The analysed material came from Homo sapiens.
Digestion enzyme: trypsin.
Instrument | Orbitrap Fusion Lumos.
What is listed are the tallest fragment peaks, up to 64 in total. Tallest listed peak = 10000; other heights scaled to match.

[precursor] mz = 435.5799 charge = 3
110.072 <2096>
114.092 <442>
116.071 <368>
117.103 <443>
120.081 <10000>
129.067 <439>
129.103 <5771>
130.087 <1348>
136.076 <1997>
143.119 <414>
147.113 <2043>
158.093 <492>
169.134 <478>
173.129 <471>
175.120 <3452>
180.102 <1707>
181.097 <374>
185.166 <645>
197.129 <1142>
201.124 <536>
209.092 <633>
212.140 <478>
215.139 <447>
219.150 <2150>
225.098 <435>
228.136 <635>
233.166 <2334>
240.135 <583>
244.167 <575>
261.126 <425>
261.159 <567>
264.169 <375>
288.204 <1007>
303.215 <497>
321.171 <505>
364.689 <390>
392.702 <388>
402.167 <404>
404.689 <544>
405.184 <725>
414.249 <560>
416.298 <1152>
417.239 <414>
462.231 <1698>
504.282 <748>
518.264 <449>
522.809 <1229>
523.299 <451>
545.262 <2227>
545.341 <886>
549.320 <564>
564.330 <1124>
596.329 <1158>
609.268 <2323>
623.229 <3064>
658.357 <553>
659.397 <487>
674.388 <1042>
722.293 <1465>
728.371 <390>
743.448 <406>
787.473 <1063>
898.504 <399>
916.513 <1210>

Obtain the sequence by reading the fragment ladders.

Precursor neutral mass is 1303.718 Da (m/z 435.5799, charge state 3+).

Series: y; read from: C-terminus; start: water plus a proton (19.018):
y1 147.113: +128.095 = K
y2 303.215: +156.102 = R
y3 416.298: +113.083 = L/I
y4 545.341: +129.043 = E
y5 674.388: +129.047 = E
y6 787.473: +113.085 = L/I
y7 916.513: +129.040 = E
From the final y ion to the whole peptide (MH+): 388.21 = residues left unassigned

Here is the b series, read from the N-terminus and starting from a proton (1.007):
b2 261.126: +260.119 = a mass that would fit L/I + M(+15.99), or P + Y
b4 518.264: +257.138 = a mass that would fit E + K, or R + T

The complement of y 916.513 lies 128.09 from b 261.126: K

Sequence with mass gaps: <260.119>KELEELRK. Read L as L or I.

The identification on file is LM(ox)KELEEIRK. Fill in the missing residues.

The gap of 260.119 is LM(ox), calculated 260.119.
Whole peptide: calculated 1303.717 Da, measured 1303.718.

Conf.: 99%
Peak annotations: 147.113 = y1 +K; 303.215 = y2 +R; 416.298 = y3 +I; 545.341 = y4 +E; 674.388 = y5 +E; 787.473 = y6 +L; 916.513 = y7 +E; 522.809 = y8 2+ +K; 596.329 = y9 2+ +M(ox); 261.126 = b2 +LM(ox); 518.264 = b4 +KE; 129.103 = y1-H2O; 130.087 = y1-NH3; 264.169 = y4-H2O 2+; 898.504 = y7-H2O; 564.330 = y9-CH4SO 2+; 197.129 = b2-CH4SO; 414.249 = precursor-CH4SO 3+